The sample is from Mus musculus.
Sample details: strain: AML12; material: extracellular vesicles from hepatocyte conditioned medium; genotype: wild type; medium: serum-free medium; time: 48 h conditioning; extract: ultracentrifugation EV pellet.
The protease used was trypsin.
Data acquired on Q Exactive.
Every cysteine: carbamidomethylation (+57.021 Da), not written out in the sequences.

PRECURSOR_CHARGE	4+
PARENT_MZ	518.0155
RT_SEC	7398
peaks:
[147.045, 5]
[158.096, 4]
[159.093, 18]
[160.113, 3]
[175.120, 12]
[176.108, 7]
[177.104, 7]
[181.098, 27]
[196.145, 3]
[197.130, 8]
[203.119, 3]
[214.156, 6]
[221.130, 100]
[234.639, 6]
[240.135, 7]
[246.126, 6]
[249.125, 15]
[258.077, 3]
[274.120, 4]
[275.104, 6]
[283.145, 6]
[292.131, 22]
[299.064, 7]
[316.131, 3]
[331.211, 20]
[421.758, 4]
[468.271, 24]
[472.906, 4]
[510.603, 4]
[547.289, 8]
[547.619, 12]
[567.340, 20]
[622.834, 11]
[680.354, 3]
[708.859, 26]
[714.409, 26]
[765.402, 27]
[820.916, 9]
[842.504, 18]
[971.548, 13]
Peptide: TFYQIGDSWEKFVHGVR - 0.99
Modified residues: none; Matched intensity: 77%; Bond coverage: 12 of 16; Protein match: Fibronectin (Fn1, P11276); Position in protein: 568-584; Taxon: Mus musculus; Neutral mass: 2068.033 Da; Order not fixed by the main ion series: T1-F2, Y3-Q4, S8-W9, G15-V16
Fragment matches:
- 175.120: y1
- 331.211: y3
- 468.271: y4
- 234.639: y4^2
- 567.340: y5
- 714.409: y6
- 842.504: y7
- 421.758: y7^2
- 971.548: y8
- 622.834: y10^2
- 680.354: y11^2
- 708.859: y12^2
- 472.906: y12^3
- 765.402: y13^2
- 510.603: y13^3
- 249.125: b2
- 158.096: y1-NH3
- 820.916: y14-NH3^2
- 221.130: a2
- 246.126: internal-SW-CO
- 274.120: internal-SW
- 292.131: internal-YQ
- 316.131: internal-WE
- 159.093: Imm-W